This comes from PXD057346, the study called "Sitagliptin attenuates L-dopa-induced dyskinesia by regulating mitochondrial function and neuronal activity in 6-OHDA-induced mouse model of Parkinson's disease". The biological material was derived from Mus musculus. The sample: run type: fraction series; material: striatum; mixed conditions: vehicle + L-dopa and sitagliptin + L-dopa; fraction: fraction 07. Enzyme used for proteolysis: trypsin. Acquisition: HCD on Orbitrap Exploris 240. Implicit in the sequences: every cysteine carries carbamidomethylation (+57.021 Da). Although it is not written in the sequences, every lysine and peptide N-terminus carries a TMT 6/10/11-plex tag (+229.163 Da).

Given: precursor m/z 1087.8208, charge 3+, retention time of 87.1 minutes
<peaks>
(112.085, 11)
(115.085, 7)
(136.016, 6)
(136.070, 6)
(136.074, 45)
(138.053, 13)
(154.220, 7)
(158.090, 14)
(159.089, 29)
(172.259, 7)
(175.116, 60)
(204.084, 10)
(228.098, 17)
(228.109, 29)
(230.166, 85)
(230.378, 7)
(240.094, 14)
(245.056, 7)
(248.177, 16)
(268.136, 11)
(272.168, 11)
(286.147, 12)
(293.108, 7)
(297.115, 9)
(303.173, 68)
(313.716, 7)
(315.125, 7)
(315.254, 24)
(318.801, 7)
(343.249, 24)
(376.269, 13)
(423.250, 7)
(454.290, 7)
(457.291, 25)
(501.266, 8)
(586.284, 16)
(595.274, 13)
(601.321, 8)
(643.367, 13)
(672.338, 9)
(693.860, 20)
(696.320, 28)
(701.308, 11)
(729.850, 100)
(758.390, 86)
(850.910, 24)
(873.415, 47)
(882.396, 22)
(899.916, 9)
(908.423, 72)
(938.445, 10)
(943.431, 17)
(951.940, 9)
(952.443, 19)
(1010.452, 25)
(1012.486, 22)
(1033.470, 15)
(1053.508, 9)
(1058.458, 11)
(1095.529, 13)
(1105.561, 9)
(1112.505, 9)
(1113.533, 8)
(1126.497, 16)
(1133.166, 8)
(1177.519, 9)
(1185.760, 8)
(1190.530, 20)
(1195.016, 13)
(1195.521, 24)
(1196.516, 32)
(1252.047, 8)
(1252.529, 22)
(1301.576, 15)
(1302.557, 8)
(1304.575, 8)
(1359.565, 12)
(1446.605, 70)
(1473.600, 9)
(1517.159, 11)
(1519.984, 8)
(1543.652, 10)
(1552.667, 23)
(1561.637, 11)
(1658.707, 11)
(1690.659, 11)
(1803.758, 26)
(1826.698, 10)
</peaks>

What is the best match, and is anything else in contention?
  LNWDDRTVNDLEDSYGQ(+0.98)QWTYEQR	probable

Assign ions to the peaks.
175.116 (y1), 303.173 (y2), 595.274 (y4), 696.320 (y5), 882.396 (y6), 1010.452 (y7), 1196.516 (y9), 1359.565 (y10), 1446.605 (y11), 1561.637 (y12), 1690.659 (y13), 1803.758 (y14), 1195.016 (y19++), 1252.529 (y20++), 343.249 (b1), 457.291 (b2), 643.367 (b3), 758.390 (b4), 873.415 (b5), 672.338 (b9++), 729.850 (b10++), 850.910 (b12++), 908.423 (b13++), 951.940 (b14++), 1033.470 (b15++), 1126.497 (b17++), 1190.530 (b18++), 158.090 (y1-NH3), 286.147 (y2-NH3), 1012.486 (b6-NH3), 1113.533 (b7-NH3), 899.916 (b13-NH3++), 943.431 (b14-NH3++), 315.254 (a1), 293.108 (internal YE), 315.125 (internal GQ(+0.98)Q), 112.085 (immonium R-NH3), 136.074 (immonium Y), 159.089 (immonium W), 230.166 (tag ion), 952.443 (b14++ isotope), 1195.521 (y19++ isotope)

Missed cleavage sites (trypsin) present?
1, located after R6.

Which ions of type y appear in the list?
y1, y2, y4, y5, y6, y7, y9, y10, y11, y12, y13, y14, y19 and y20.

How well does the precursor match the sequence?
m/z calculated: 1087.8356. Resulting error: -13.6 ppm.

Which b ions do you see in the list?
b1, b2, b3, b4, b5, b9, b10, b12, b13, b14, b15, b17 and b18.